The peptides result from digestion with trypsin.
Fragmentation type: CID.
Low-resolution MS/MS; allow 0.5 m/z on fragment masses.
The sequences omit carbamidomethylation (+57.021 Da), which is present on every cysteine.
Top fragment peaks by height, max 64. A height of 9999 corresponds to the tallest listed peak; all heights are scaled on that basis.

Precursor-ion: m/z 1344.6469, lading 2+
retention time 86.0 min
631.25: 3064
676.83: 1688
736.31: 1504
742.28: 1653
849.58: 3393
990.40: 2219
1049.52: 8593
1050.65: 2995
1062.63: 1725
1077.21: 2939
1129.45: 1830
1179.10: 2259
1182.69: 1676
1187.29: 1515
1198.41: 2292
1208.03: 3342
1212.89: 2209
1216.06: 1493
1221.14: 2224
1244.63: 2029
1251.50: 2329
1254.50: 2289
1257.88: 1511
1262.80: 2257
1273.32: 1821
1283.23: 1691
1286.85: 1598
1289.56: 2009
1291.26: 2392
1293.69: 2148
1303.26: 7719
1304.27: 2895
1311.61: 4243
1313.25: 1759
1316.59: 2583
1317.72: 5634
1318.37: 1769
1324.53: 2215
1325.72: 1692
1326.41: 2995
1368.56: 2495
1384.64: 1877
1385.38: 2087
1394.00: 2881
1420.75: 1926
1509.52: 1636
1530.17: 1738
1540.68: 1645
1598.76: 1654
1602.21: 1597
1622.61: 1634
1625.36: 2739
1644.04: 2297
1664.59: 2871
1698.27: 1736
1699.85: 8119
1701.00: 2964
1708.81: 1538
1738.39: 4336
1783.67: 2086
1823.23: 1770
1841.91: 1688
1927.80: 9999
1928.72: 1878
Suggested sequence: QDYQLIDITDDGYVSLLTESGNTK 90%
Molecular formula: C116H182N28O45; Calculated monoisotopic mass: 2687.2814 Da; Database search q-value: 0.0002; Order not fixed by the main ion series: Q1-I6, D7-I8, S15-L16, T18-K24
Peaks accounted for:
m/z 1927.80: y18
m/z 1049.52: y10
m/z 1699.85: y16
m/z 1311.61: y12
m/z 849.58: y8
m/z 631.25: b5-NH3
m/z 1050.65: y10 isotope
m/z 1701.00: y16 isotope
m/z 1368.56: y13
m/z 1293.69: y12-H2O
m/z 1928.72: y18 isotope
m/z 1062.63: a9
m/z 1598.76: y15
m/z 742.28: y14 2+
m/z 1540.68: b13
m/z 1622.61: b14-NH3
m/z 1708.81: b15-H2O
m/z 736.31: y7